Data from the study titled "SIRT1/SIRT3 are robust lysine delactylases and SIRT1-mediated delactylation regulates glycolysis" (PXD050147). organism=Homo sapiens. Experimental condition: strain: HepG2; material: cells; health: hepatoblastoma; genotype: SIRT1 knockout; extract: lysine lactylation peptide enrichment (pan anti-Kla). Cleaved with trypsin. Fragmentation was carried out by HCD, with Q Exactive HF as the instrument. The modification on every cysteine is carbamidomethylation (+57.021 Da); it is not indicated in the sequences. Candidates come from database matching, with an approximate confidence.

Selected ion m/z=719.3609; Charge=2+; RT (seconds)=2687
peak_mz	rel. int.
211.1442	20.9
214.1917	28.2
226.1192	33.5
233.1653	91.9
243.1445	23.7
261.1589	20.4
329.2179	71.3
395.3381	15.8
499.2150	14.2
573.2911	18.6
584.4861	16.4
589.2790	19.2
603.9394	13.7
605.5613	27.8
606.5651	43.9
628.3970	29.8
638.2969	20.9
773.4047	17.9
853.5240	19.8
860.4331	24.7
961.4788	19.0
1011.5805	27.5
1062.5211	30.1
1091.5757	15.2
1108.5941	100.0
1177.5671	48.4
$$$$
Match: FIDTTSK(lac)FGHGR
Certainty: 75%
Other possibilities: none close
Observed mass: 1436.707 Da
Peak annotations: 233.1653 = a2, 1177.5671 = y10, 1062.5211 = y9, 860.4331 = y7, 243.1445 = b2-H2O, 261.1589 = b2, 589.2790 = y10++, 961.4788 = y8, 573.2911 = y5, 773.4047 = y6